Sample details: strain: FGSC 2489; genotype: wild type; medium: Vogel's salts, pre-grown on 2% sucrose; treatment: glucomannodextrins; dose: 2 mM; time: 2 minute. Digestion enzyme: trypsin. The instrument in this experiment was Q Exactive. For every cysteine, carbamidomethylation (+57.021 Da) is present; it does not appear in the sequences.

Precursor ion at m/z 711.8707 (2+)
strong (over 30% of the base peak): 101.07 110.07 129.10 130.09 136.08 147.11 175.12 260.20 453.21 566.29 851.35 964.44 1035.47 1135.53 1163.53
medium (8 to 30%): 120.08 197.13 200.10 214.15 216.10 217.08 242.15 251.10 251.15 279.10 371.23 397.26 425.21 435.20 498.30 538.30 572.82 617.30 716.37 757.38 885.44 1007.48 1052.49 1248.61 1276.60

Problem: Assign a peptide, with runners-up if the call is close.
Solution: YDASREELAQLK (0.90)

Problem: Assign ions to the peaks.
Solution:
* 101.07 = immonium Q
* 129.10 = y1-H2O
* 130.09 = y1-NH3
* 136.08 = immonium Y
* 147.11 = y1
* 200.10 = internal AQ
* 214.15 = internal QL-CO
* 242.15 = internal QL
* 251.10 = a2
* 260.20 = y2
* 279.10 = b2
* 371.23 = y3-NH3
* 572.82 = y10^2
* 851.35 = b7
* 964.44 = b8
* 1007.48 = a9
* 1035.47 = b9
* 1135.53 = a10
* 1163.53 = b10
* 1276.60 = b11

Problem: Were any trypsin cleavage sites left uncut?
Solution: Total missed: 1 (after R5).

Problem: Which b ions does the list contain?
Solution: b2, b7, b8, b9, b10 and b11.

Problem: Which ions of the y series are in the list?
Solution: y1, y2 and y10.

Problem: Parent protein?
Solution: DUF1014 domain-containing protein (NCU07666, V5INC8), residues 216 to 227.